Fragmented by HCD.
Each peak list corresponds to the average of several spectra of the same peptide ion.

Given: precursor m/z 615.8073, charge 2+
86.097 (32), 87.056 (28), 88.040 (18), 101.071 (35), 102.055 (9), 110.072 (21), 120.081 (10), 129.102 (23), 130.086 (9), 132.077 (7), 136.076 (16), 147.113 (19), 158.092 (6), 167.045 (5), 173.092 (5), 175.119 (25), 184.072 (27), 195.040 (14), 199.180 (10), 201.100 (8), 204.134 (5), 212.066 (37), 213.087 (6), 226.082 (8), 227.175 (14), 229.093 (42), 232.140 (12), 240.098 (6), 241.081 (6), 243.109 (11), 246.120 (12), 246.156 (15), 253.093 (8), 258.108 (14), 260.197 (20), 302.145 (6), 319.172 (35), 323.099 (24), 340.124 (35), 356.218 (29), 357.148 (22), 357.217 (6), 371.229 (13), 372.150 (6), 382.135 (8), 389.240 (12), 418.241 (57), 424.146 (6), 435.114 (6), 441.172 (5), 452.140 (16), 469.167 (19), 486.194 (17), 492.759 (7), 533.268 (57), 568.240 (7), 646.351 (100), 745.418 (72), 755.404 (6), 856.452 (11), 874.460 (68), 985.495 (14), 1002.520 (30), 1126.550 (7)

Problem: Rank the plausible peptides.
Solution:
* NNQEVLDVSGR (99%)

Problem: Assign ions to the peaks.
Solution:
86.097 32 immonium L/I
87.056 28 a1
88.040 18 immonium D
101.071 35 immonium Q
102.055 9 immonium E
110.072 21 ?
120.081 10 ?
129.102 23 ?
130.086 9 ?
132.077 7 ?
136.076 16 ?
147.113 19 ?
158.092 6 y1-NH3
167.045 5 ?
173.092 5 ?
175.119 25 y1
184.072 27 ?
195.040 14 ?
199.180 10 ?
201.100 8 a2
204.134 5 ?
212.066 37 b2-NH3
213.087 6 ?
226.082 8 ?
227.175 14 ?
229.093 42 b2
232.140 12 y2
240.098 6 int QE-H2O
241.081 6 ?
243.109 11 int NQ
246.120 12 ?
246.156 15 ?
253.093 8 ?
258.108 14 int QE
260.197 20 ?
302.145 6 y3-NH3
319.172 35 y3
323.099 24 ?
340.124 35 b3-NH3
356.218 29 ?
357.148 22 b3
357.217 6 ?
371.229 13 ?
372.150 6 int NQE
382.135 8 ?
389.240 12 ?
418.241 57 y4
424.146 6 ?
435.114 6 ?
441.172 5 ?
452.140 16 ?
469.167 19 b4-NH3
486.194 17 b4
492.759 7 y9-H2O++
533.268 57 y5
568.240 7 b5-NH3
646.351 100 y6
745.418 72 y7
755.404 6 ?
856.452 11 y8-H2O
874.460 68 y8
985.495 14 y9-NH3
1002.520 30 y9
1126.550 7 ?

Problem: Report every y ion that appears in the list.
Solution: y1, y2, y3, y4, y5, y6, y7, y8 and y9.

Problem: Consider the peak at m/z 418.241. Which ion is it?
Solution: The peak at m/z 418.241 comes from y4, that is, the last 4 residues (VSGR), charge 1+.